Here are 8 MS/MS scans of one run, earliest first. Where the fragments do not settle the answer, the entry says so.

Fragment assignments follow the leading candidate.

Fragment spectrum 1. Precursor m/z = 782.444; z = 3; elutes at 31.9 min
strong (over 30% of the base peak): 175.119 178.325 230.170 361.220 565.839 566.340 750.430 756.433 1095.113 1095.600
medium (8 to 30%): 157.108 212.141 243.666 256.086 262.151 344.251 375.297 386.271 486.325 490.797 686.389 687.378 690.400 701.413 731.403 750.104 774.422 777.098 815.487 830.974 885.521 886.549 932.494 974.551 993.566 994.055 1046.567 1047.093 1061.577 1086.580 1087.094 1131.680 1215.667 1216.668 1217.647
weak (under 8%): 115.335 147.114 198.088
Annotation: y(1)-H2O at 157.108, y(1) at 175.119, whole tag at 230.170, b(2)^2 at 243.666, y(2) at 262.151, y(3) at 361.220, b(2) at 486.325, y(8)^2 at 565.839, y(8)^2 13C at 566.340, y(6) at 686.389, b(4) at 701.413, b(10) at 1215.667, b(10) 13C at 1216.668
First choice: K(+229.16)QQSIAGSADSK(+229.16)PIDVSR (65%) or (+229.16)-KQQSIAGSADSK(+229.16)PIDVSR (25%)
Precursor neutral mass: 2344.310 Da

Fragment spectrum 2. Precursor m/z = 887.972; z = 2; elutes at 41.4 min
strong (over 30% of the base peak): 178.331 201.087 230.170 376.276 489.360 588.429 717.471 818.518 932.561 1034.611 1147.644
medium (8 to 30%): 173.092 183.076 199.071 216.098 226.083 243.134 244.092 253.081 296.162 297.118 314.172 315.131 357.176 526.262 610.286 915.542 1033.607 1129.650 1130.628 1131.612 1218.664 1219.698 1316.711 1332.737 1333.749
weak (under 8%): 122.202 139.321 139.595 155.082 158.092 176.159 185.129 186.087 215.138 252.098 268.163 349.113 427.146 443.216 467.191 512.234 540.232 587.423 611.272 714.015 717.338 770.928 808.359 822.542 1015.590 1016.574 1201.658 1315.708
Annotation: internal NA-CO at 158.092, a(2) at 173.092, b(2)-H2O at 183.076, internal AL at 185.129, internal NA at 186.087, b(2) at 201.087, internal LE-CO at 215.138, internal NT at 216.098, internal EN-H2O at 226.083, whole tag at 230.170, internal LE at 243.134, internal EN at 244.092, b(3)-H2O at 296.162, internal ENA-H2O at 297.118, b(3) at 314.172, internal ENA at 315.131, internal LEN at 357.176, y(1) at 376.276, b(4) at 443.216, y(2) at 489.360, b(5)-NH3 at 540.232, y(3) at 588.429, b(6)-H2O at 610.286, b(6)-NH3 at 611.272, y(4) at 717.471, y(5) at 818.518, y(6)-NH3 at 915.542, y(6) at 932.561, y(7)-H2O at 1015.590, y(7)-NH3 at 1016.574, y(7) at 1033.607, y(7) 13C at 1034.611, y(8)-H2O at 1129.650, y(8)-NH3 at 1130.628, y(8) at 1147.644, y(9)-NH3 at 1201.658, y(10)-NH3 at 1315.708, y(10)-NH3 13C at 1316.711, y(10) at 1332.737, y(10) 13C at 1333.749
First choice: EALENANTNTEVLK(+229.16) (99%)
Backbone bonds with an ion: 11 of 13
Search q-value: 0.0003
Precursor neutral mass: 1773.929 Da

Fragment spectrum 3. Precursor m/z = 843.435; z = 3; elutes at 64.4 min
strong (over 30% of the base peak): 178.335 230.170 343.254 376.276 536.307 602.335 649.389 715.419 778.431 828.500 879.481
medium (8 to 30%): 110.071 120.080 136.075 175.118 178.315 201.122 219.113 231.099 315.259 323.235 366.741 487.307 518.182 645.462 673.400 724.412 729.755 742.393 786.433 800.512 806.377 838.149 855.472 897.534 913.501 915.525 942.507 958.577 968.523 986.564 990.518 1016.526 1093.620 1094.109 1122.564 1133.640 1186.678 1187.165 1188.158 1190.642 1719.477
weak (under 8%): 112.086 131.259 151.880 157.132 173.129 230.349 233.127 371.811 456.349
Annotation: imm F at 120.080, internal IS-CO at 173.129, internal IS at 201.122, internal AF at 219.113, whole tag at 230.170, internal TE at 231.099, y(1) at 376.276, b(2) at 487.307, y(2) at 536.307, b(3) at 602.335, y(3) at 649.389, b(4) at 715.419, y(4) at 778.431, a(5) at 800.512, b(5) at 828.500, y(5) at 879.481, b(6)-H2O at 897.534, b(6) at 915.525, a(7) at 958.577, b(7) at 986.564, y(6)-NH3 at 990.518, y(7) at 1122.564, b(8) at 1133.640
First choice: K(+229.16)EDLISAFGTDDQTEIC(+57.02)K(+229.16) (99%)
Backbone bonds with an ion: 13 of 17
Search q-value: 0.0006
Precursor neutral mass: 2527.283 Da

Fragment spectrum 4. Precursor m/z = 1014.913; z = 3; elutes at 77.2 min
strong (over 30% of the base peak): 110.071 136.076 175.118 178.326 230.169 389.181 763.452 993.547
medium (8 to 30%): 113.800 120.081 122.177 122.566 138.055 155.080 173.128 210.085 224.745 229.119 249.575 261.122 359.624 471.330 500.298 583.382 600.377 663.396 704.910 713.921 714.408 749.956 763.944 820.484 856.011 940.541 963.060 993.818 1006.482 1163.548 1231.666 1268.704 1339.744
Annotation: imm H at 110.071, y(1) at 175.118, whole tag at 230.169, b(4)^2 at 471.330, b(6)^2 at 583.382, b(7)^2 at 663.396, b(8)-H2O^2 at 704.910, b(8)^2 at 713.921, b(9)^2 at 763.452, b(13)^2 at 963.060, y(10) at 1231.666
First choice: (+229.16)-K(+229.16)QLLHSC(+57.02)TVIATNILLVDEIM(+15.99)R via the M+1 peak (80%)
Precursor neutral mass: 3041.717 Da (M+1 peak)

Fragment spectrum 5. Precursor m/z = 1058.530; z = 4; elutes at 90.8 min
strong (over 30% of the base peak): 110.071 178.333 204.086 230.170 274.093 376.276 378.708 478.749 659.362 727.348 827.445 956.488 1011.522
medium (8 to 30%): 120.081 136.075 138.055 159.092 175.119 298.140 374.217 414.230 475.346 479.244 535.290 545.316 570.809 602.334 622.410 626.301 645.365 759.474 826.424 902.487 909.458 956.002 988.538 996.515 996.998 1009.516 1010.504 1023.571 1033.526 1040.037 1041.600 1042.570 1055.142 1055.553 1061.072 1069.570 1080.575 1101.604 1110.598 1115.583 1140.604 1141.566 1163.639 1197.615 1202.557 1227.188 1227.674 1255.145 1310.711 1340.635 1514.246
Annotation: imm H at 110.071, imm W at 159.092, y(1) at 175.119, whole tag at 230.170, internal PAE at 298.140, y(3) at 374.217, b(3) at 545.316, b(4) at 602.334, y(5) at 626.301, b(5) at 659.362, y(6) at 727.348, y(7) at 826.424, b(7) at 827.445, b(8) at 956.488, b(9) at 1069.570, b(10) at 1140.604, b(11) at 1197.615, b(20)^2 at 1227.188, b(12) at 1310.711
First choice: (+229.16)-VSEGGPAEIAGLQIGDK(+229.16)IMQVN(+0.98)GWDM(+15.99)TMVTHDQAR via the M+1 peak (55%) or (+229.16)-VSEGGPAEIAGLQ(+0.98)IGDK(+229.16)IMQVNGWDM(+15.99)TMVTHDQAR via the M+1 peak (20%) or (+229.16)-VSEGGPAEIAGLQIGDK(+229.16)IMQ(+0.98)VNGWDM(+15.99)TMVTHDQAR via the M+1 peak (10%)
Precursor neutral mass: 4230.091 Da (M+1 peak)

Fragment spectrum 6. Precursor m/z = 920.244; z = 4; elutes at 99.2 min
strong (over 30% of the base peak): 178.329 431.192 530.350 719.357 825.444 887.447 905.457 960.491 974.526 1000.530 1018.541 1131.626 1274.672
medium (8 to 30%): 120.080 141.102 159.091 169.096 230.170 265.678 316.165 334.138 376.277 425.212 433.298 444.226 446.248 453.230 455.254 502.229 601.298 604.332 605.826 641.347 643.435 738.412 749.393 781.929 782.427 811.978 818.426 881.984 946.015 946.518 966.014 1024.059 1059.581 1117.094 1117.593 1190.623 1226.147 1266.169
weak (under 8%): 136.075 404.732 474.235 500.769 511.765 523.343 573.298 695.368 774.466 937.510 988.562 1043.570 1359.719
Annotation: imm Y at 136.075, imm W at 159.091, whole tag at 230.170, y(3)^2 at 265.678, y(1) at 376.277, b(6)^2 at 404.732, y(2) at 433.298, b(7)-H2O^2 at 446.248, b(7)^2 at 455.254, b(8)-H2O^2 at 511.765, y(3) at 530.350, b(10)^2 at 605.826, b(11)^2 at 641.347, y(4) at 643.435, b(5) at 695.368, y(17)-NH3^2 at 1190.623, y(18)-NH3^2 at 1226.147, b(22)^2 at 1359.719
First choice: (+229.16)-GGHVDLTMLGAMQVSK(+229.16)YGDLAN(+0.98)WMIPGK(+229.16) (50%) or (+229.16)-GGHVDLTMLGAMQVSK(+229.16)YGDLANWMIPGK(+229.16) via the M+1 peak (25%) or (+229.16)-GGHVDLTMLGAMQ(+0.98)VSK(+229.16)YGDLANWMIPGK(+229.16) (10%)
Precursor neutral mass: 3676.947 Da

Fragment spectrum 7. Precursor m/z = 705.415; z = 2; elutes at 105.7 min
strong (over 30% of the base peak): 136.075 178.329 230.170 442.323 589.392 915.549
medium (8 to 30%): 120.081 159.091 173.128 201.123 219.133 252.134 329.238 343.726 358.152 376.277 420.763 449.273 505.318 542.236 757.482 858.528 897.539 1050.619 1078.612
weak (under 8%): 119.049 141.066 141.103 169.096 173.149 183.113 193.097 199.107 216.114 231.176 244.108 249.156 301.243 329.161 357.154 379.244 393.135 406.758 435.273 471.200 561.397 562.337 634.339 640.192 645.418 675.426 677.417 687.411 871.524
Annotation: imm F at 120.081, imm Y at 136.075, internal PA-CO at 141.103, internal PA at 169.096, y(2)-H2O at 201.123, y(2) at 219.133, whole tag at 230.170, whole tag 13C at 231.176, a(1) at 301.243, b(1) at 329.238, b(2) at 442.323, a(3) at 561.397, b(3) at 589.392, b(5) at 757.482, b(6) at 858.528, b(7)-H2O at 897.539, b(7) at 915.549, a(8) at 1050.619, b(8) at 1078.612
First choice: (+229.16)-VLFPATGYLSI (99%)
Backbone bonds with an ion: 8 of 10
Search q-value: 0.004
Precursor neutral mass: 1408.815 Da

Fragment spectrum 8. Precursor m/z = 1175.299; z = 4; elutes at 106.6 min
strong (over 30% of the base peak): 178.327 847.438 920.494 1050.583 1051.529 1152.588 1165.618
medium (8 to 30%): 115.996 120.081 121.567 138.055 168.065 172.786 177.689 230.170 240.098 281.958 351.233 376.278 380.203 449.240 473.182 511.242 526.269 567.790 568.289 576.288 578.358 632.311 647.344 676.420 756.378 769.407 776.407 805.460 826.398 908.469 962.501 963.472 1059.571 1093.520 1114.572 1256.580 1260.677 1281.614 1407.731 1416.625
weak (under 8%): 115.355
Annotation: imm F at 120.081, whole tag at 230.170, y(4) at 576.288, b(4) at 676.420, y(6) at 776.407, b(5) at 805.460, y(7) at 847.438, b(6) at 920.494, b(7) at 1051.529, y(9) at 1093.520, b(8) at 1152.588, y(10) at 1256.580, b(9) at 1281.614, y(11) at 1416.625
First choice: (+229.16)-TVFVEDMTEEQLASAMELPC(+57.02)GLTNLGNTC(+57.02)YMN(+0.98)ATVQC(+57.02)IR via the M+1 peak (65%) or (+229.16)-TVFVEDMTEEQLASAMELPC(+57.02)GLTNLGNTC(+57.02)YMNATVQC(+57.02)IR via the M+2 peak (20%)
Precursor neutral mass: 4697.167 Da (M+1 peak)

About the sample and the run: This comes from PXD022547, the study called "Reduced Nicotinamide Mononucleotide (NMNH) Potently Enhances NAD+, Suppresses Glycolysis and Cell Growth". Sample organism: Homo sapiens. Conditions of this sample: material: cultured cells. Digestion protease: trypsin. MS2 spectra: HCD, acquired on Orbitrap Fusion Lumos.